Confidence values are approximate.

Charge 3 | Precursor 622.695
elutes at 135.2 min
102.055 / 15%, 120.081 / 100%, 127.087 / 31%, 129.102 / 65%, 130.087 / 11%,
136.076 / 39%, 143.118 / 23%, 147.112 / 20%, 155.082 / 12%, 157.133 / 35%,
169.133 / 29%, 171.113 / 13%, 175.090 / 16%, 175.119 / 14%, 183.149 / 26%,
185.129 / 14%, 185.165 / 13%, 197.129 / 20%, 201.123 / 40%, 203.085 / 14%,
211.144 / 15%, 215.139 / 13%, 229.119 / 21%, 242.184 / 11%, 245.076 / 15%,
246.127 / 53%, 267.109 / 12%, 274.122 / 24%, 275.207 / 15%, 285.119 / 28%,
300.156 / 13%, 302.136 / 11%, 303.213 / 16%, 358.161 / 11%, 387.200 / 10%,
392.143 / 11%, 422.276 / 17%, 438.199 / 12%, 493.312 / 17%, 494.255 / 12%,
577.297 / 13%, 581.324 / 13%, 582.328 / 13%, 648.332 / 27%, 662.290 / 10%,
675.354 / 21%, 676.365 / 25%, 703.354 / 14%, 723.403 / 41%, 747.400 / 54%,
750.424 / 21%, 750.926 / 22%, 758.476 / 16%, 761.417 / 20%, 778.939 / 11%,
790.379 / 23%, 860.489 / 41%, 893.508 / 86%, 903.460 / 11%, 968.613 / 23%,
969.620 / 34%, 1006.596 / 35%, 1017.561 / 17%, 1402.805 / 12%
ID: VPLGPPDAILGITEAFKK
Probability: 99%
Runners-up: none
Calculated monoisotopic mass: 1865.0662 Da
Protein: Aspartate aminotransferase (DPMN_173417, A0A9D4E5F0)
Residues whose order the peaks leave open: V1-P2, P6-D7, G11-I12, T13-E14
Assigned peaks: [(102.055, "immonium E"), (120.081, "immonium F"), (129.102, "y1-H2O"), (130.087, "y1-NH3"), (147.112, "y1"), (169.133, "a2"), (197.129, "b2"), (275.207, "y2"), (300.156, "internal-DAI"), (302.136, "internal-TEA"), (422.276, "y3"), (493.312, "y4"), (577.297, "internal-PLGPPD"), (676.365, "b7"), (723.403, "y6"), (747.400, "b8"), (750.424, "y14^2"), (750.926, "y14^2 iso1"), (778.939, "y15^2"), (860.489, "b9"), (893.508, "y8"), (1006.596, "y9"), (1402.805, "y13")]

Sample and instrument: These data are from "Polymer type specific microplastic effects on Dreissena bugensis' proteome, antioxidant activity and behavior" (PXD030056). The sample analysed here came from Dreissena rostriformis bugensis. Proteolytic enzyme: trypsin. The experiment used Q Exactive HF-X as its mass spectrometer.